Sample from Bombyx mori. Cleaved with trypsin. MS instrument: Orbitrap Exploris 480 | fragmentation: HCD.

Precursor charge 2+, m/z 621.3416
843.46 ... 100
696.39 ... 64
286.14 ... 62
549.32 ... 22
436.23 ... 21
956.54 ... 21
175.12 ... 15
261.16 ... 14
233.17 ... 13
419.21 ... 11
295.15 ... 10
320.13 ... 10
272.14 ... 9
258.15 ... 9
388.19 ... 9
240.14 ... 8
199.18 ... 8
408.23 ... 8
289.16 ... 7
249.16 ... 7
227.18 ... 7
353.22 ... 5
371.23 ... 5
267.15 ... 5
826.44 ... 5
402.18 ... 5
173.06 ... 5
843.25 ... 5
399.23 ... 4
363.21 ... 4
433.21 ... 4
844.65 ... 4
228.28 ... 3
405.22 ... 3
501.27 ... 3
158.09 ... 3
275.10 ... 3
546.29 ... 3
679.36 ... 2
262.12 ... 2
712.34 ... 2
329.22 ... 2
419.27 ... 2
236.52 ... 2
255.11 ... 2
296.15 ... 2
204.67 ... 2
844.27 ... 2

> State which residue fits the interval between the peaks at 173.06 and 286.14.
Between the peaks lies a gap of 113.08, matching leucine or isoleucine (L/I), for which the residue mass is 113.08.

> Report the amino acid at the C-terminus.
Residue: arginine (R).

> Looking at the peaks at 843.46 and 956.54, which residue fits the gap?
gap=113.08; residue=leucine or isoleucine (L/I); residue mass=113.08

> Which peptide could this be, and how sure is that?
GDLLFFIFNR [99%]

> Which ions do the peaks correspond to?
158.09: y1-NH3, 173.06: b2, 175.12: y1, 199.18: internal LL-CO, 227.18: internal LL, 233.17: internal LF-CO, 258.15: a3, 261.16: internal LF, 262.12: internal FN, 267.15: internal FF-CO, 272.14: y2-NH3, 286.14: b3, 289.16: y2, 295.15: internal FF, 399.23: b4, 408.23: internal LFF, 419.21: y3-NH3, 436.23: y3, 546.29: b5, 549.32: y4, 679.36: y5-NH3, 696.39: y5, 826.44: y6-NH3, 843.46: y6, 956.54: y7

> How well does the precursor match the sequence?
Calculated m/z: 621.3375; error: +6.6 ppm.

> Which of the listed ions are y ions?
y1, y2, y3, y4, y5, y6 and y7.